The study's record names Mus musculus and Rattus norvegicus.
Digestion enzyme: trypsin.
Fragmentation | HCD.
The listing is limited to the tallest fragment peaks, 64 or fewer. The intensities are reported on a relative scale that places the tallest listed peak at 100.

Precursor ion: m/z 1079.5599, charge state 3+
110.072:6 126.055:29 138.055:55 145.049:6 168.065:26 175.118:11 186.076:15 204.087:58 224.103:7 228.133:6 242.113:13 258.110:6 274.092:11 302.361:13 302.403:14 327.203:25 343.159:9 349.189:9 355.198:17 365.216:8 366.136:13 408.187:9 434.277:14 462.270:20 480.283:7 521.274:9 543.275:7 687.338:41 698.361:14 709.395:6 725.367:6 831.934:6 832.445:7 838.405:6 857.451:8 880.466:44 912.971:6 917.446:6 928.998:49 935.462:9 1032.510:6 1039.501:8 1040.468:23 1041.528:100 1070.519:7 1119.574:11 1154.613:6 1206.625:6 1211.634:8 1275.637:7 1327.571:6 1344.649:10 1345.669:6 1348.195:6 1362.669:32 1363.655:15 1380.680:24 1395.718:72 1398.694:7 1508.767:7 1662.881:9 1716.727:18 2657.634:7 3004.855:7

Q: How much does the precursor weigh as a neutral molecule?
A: Subtract 1.00728 from the m/z and multiply the result by 3: 3235.658 Da.

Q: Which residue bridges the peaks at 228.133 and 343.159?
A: A difference of 115.026 is observed; it matches asparagine (N) with deamidation, residue mass 115.027.

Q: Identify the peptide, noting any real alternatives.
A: LNN[Deamidated]LSPASHLASSSPPPGLPSGLPSGLPSGSPSR
Assignment confidence: good
Not ruled out: LN[Deamidated]NLSPASHLASSSPPPGLPSGLPSGLPSGSPSR - speculative
The site of the modification is ambiguous.

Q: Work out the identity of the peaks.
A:
| m/z | ion |
|---|---|
| 1041.528 | y11 |
| 1395.718 | y15 |
| 928.998 | y20²⁺ |
| 880.466 | y19²⁺ |
| 687.338 | y7 |
| 1362.669 | b14-H2O |
| 1380.680 | b14 |
| 462.270 | internal-PPPGL |
| 355.198 | internal-GLPS |
| 1363.655 | b14-NH3 |
| 698.361 | y15²⁺ |
| 242.113 | internal-PSG |
| 1119.574 | b11 |
| 175.118 | y1 |
| 1662.881 | y18 |
| 349.189 | internal-PPPG |
| 935.462 | b9 |
| 521.274 | y11²⁺ |
| 343.159 | b3 |
| 1211.634 | y13 |
| 365.216 | internal-PPGL |
| 857.451 | y9 |
| 832.445 | y18²⁺ iso1 |
| 224.103 | internal-PSG-H2O |
| 543.275 | b5 |
| 831.934 | y18²⁺ |
| 917.446 | b9-H2O |
| 912.971 | b19-NH3²⁺ |
| 110.072 | H immonium |
| 1154.613 | y12 |
| 1206.625 | b12 |
| 228.133 | b2 |

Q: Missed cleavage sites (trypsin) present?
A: None were missed.

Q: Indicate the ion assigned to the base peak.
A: m/z 1041.528 = y11; the last 11 residues (PSGLPSGSPSR), charge 1+.

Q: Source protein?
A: SRC kinase signaling inhibitor 1 (Srcin1, Q9QWI6, Mus musculus), residues 362 to 395; the same sequence is also encoded elsewhere (other genes: 2).

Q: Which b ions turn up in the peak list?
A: b2, b3, b5, b9, b11, b12 and b14.